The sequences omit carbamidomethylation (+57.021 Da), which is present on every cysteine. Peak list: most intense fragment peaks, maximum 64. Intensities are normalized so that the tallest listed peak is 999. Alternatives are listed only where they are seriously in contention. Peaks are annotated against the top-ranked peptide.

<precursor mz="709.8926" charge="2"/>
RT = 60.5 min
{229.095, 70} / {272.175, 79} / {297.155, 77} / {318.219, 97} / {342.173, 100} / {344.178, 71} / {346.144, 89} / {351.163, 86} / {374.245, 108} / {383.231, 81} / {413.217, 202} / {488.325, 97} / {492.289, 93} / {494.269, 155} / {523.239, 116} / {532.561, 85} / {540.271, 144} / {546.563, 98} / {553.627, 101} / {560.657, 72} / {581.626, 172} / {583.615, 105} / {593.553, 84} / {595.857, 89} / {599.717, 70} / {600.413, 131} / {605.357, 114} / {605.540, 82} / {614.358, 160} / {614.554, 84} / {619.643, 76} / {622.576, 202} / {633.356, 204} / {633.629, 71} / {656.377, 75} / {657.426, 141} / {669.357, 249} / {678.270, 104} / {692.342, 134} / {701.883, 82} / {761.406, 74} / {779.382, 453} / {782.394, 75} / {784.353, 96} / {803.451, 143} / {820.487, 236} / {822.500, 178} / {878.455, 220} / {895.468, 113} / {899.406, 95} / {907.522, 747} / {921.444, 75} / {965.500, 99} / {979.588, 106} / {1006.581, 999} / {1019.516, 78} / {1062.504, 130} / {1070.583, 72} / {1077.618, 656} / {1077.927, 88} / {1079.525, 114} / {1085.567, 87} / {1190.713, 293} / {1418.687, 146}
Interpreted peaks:
374.245	y3+ +VQK
600.413	y5+ +IL
657.426	y6+ +G
820.487	y7+ +Y
907.522	y8+ +S
1006.581	y9+ +V
1077.618	y10+ +A
1190.713	y11+ +L
595.857	y11++
229.095	b2+ +NN
342.173	b3+ +L
413.217	b4+ +A
803.451	y7-NH3+
494.269	b5-H2O+
Interpretation: NNLAVSYGILVQK
P(correct): 0.99
Competing matches: n/a
PTMs: none
Chemical formula: C64H107N17O19
Matched intensity: 41%
Order not shown by the fragments: V11-K13

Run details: Cleaved with trypsin. MS used: timsTOF Pro.